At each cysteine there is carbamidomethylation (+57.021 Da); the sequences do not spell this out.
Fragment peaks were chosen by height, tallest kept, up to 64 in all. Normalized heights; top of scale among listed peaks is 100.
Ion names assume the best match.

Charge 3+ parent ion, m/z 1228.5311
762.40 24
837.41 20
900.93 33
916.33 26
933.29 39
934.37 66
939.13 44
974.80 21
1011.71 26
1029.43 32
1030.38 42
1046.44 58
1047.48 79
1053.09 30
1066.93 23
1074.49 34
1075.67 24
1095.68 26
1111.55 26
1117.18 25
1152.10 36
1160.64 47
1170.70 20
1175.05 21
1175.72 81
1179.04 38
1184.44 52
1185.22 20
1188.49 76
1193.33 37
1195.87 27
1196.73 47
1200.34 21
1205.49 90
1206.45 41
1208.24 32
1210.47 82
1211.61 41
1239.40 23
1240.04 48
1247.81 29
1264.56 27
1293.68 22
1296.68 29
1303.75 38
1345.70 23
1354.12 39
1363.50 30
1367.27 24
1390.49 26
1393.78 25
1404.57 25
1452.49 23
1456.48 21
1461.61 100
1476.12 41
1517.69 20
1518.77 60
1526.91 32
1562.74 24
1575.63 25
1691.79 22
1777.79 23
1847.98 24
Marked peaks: y(9) = 1074.49 | y(10) = 1188.49 | y(13) = 1517.69 | y(15) = 1777.79 | y(16)^2 = 939.13 | y(18)^2 = 1053.09 | y(21)^2 = 1196.73 | y(22)^2 = 1240.04 | y(26)^2 = 1461.61 | y(27)^2 = 1526.91 | y(28)^2 = 1562.74 | b(7) = 762.40 | b(11) = 1205.49 | b(13) = 1363.50 | b(22)^2 = 1184.44 | b(27)^2 = 1476.12 | b(22)-H2O^2 = 1175.72 | a(12) = 1264.56 | y(23)^2 or b(24)-H2O^2 = 1296.68 | y(24)^2 or b(25)^2 = 1354.12 | y(9) M+1 = 1075.67 | b(11) M+1 = 1206.45
Peptide call: EAEETAMSQDISASQ(+0.98)IDVEMNSQNPDESQKEEL
Conf.: very low, 25%
Other candidates: EAEETAMSQDISASQIDVEMNSQ(+0.98)NPDESQKEEL (very low, 25%); EAEETAMSQDISASQIDVEMN(+0.98)SQNPDESQKEEL (very low, 15%); EAEETAMSQDISASQIDVEMNSQN(+0.98)PDESQKEEL (very low, 10%)

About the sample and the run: Species of origin: Magallana gigas. Sample conditions: material: gill mitochondria; extract: phosphoprotein-enriched mitochondrial proteins. Proteins were digested with trypsin. Fragment masses are of low resolution, good to about 0.5 m/z.